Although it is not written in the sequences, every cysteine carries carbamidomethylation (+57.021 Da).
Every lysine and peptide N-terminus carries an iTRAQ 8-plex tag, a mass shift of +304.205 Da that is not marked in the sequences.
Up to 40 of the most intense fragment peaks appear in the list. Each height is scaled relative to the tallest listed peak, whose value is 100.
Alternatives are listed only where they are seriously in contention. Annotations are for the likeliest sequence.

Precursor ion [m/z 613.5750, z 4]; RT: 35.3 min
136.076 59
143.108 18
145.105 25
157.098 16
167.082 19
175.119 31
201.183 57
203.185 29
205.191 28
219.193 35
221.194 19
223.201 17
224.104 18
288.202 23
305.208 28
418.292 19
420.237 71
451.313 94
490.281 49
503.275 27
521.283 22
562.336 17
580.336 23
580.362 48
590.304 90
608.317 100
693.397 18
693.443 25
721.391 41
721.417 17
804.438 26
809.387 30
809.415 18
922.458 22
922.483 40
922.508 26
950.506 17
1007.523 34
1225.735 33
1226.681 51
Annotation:
136.076,Y immonium
305.208,cleaved tag
420.237,b1
451.313,y1
503.275,b2-H2O
521.283,b2
562.336,y2-H2O
580.362,y2
590.304,b3-H2O
608.317,b3
693.443,y3
721.391,b4
804.438,b5-H2O
922.483,y14++
922.508,a6
950.506,b6
1007.523,b7
Putative peptide: DTSITQGPSFAYGELEK - 99%
Modifications: only the fixed ones
Elemental formula: C95[13C]14H171N25[15N]2O36
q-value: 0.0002
Organism: Felis catus

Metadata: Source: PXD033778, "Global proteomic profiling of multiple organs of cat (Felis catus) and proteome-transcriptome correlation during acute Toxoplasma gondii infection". Sample origin: Felis catus. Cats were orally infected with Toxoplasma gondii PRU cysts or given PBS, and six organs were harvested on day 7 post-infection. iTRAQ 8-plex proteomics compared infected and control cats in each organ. Tissue lysed in urea/thiourea, trypsin digestion, 8-plex iTRAQ labelling, SCX into 20 fractions, nanoLC on C18, TripleTOF 5600 data-dependent acquisition. Recorded for this sample: time: 7 days post-infection. Protease used: trypsin. Mass spectrometer: TripleTOF 5600.